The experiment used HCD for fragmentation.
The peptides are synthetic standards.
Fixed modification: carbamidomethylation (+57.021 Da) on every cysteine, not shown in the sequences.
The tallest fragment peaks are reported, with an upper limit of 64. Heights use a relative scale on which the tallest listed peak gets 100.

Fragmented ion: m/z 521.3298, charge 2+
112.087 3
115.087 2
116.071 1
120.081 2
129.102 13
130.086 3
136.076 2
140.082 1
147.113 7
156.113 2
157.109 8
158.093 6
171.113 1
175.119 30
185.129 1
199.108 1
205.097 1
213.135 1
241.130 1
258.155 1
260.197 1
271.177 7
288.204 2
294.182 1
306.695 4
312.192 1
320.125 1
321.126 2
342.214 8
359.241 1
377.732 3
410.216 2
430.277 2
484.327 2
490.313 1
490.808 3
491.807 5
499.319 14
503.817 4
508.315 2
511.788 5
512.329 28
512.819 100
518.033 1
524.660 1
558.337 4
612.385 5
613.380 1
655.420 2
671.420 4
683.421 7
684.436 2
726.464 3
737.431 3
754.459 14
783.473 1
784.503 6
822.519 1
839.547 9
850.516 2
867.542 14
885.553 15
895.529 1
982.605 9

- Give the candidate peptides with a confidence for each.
  * RTLLQAALR	firm, 99%

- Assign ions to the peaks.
  112.087 R-NH3 immonium | 157.109 y1-H2O | 158.093 y1-NH3 | 175.119 y1 | 185.129 AL internal | 241.130 b2-NH3 | 258.155 b2 | 271.177 y2-NH3 | 288.204 y2 | 306.695 b5^2+ | 342.214 b6^2+ | 359.241 y3 | 377.732 b7^2+ | 430.277 y4 | 484.327 b4 | 512.329 parent-H2O^2+ | 512.819 parent-NH3^2+ | 558.337 y5 | 612.385 b5 | 671.420 y6 | 683.421 b6 | 726.464 a7 | 737.431 b7-NH3 | 754.459 b7 | 784.503 y7 | 839.547 a8 | 850.516 b8-NH3 | 867.542 b8 | 885.553 y8

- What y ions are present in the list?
  y1, y2, y3, y4, y5, y6, y7 and y8.

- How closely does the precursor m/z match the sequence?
  Computed m/z 521.3300, giving -0.4 ppm error.